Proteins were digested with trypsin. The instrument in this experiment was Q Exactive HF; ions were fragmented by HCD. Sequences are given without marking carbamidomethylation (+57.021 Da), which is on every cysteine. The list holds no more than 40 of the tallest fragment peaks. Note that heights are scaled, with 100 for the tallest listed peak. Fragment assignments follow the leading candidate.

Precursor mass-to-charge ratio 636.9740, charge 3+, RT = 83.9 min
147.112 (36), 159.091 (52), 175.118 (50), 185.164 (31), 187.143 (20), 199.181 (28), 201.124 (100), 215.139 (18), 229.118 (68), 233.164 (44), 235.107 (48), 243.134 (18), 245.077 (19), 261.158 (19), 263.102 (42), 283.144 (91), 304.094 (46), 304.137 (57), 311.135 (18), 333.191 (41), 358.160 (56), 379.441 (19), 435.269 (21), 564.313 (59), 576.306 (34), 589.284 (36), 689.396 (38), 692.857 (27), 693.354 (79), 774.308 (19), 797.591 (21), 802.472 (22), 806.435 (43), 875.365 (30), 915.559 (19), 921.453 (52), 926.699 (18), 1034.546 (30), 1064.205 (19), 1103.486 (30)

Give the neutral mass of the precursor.
1907.900 Da [(m/z − 1.00728) × 3].

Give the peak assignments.
159.091 (imm. W); 175.118 (y1); 358.160 (internal DLE); 435.269 (y3); 564.313 (y4); 693.354 (y5); 774.308 (b7); 806.435 (y6); 875.365 (b8); 921.453 (y7); 1034.546 (y8); 1103.486 (b10)

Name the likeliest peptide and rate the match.
WDRDGSGTLDLEEFLR
Est. probability: 99%